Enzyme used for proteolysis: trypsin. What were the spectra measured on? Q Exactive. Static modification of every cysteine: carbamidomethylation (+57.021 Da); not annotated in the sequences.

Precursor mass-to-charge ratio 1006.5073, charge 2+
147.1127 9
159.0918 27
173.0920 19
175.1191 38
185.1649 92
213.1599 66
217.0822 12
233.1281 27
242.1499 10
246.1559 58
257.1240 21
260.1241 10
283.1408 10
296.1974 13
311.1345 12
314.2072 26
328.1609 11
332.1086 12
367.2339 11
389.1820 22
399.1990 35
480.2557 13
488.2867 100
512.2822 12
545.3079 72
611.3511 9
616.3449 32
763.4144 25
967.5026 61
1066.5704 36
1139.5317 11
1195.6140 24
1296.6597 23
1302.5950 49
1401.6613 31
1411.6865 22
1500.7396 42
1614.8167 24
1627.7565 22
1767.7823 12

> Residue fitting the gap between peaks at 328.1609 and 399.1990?
The two peaks differ by 71.0381; this matches alanine (A), residue mass 71.0371.

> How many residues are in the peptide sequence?
A total of 19 residues.

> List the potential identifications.
GAQAAIVVYDITSQDTFGR (confidence 99%)

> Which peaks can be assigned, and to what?
y11 = 1302.5950 | y13 = 1500.7396 | y1 = 175.1191 | b5 = 399.1990 | y12 = 1401.6613 | b3 = 257.1240 | y4 = 480.2557 | b6 = 512.2822 | b4-NH3 = 311.1345 | b4 = 328.1609 | y10 = 1139.5317 | b7 = 611.3511

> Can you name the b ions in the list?
b3, b4, b5, b6 and b7.

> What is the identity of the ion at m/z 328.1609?
The peak at m/z 328.1609 is b4: the first 4 residues (GAQA), charge 1+.

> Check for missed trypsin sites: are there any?
No missed sites.